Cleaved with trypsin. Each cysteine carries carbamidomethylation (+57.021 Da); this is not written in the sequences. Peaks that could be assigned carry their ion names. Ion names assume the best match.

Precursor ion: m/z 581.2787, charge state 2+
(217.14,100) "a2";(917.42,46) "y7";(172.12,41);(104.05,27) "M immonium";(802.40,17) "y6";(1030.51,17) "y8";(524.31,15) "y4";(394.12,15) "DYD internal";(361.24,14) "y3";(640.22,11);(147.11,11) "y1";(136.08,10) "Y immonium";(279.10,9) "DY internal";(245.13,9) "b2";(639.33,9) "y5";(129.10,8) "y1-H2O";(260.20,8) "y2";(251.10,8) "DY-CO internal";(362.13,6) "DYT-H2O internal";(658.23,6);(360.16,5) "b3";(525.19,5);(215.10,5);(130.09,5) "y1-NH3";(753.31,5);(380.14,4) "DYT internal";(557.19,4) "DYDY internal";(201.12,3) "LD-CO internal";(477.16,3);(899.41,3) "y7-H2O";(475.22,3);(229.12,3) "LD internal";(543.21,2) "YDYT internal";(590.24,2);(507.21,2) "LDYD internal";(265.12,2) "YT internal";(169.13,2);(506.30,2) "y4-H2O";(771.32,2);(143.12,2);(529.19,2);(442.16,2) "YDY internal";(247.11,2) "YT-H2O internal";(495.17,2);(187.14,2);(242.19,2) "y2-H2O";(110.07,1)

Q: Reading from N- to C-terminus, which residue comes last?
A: Residue: lysine (K).

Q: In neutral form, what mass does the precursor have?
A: The neutral mass is 1160.543 Da, from (m/z − 1.00728) × 2.

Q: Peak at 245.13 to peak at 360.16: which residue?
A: Observed difference: 115.03. Matching residue: aspartate (D). Residue mass: 115.03.

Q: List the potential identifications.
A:
- MLDYDYTIK | 99%

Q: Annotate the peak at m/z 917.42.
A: m/z 917.42 is due to y7, that is, the last 7 residues (DYDYTIK), charge 1+.

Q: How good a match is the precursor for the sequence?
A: By calculation the m/z is 581.2785, which means an error of +0.4 ppm.